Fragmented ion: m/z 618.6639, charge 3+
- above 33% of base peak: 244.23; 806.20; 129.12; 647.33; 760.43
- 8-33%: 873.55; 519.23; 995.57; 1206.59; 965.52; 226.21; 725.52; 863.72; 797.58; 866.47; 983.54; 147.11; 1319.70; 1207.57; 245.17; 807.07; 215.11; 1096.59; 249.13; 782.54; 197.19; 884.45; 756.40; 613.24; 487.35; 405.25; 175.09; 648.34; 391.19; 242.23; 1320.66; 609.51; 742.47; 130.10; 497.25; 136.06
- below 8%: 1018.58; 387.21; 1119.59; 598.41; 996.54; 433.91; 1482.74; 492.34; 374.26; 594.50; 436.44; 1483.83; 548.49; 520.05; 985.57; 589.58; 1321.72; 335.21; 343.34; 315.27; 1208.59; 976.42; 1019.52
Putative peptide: KYISTYINVQERDPK (confidence 98%)
Modifications: none | Precursor mass error: +0.8 ppm | Share of listed intensity explained: 44% | Observed mass: 1852.970 Da | Residues the ladder does not order: Y2-I3, S4-Y6, V9-D13
Fragment ions:
y1-H2O: 129.12
Y immonium: 136.06
y1: 147.11
y2-H2O: 226.21
y2: 244.23
b3: 405.25
y7²⁺: 436.44
y4-H2O: 497.25
y12²⁺: 725.52
b6: 756.40
b13²⁺: 806.20
y14²⁺: 863.72
b8-H2O: 965.52
b8: 983.54
y8: 985.57

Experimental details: The biological source of the sample is Mus musculus. Sample conditions: strain: TX1072 female embryonic stem cell line or derived clone; material: embryonic stem cell nuclear extract; extract: anti-FLAG immunoprecipitation, on-bead digest. Protease used: trypsin. Fragmentation was carried out by HCD, with Orbitrap Fusion as the instrument. MS2 resolution: low (0.5 m/z tolerance).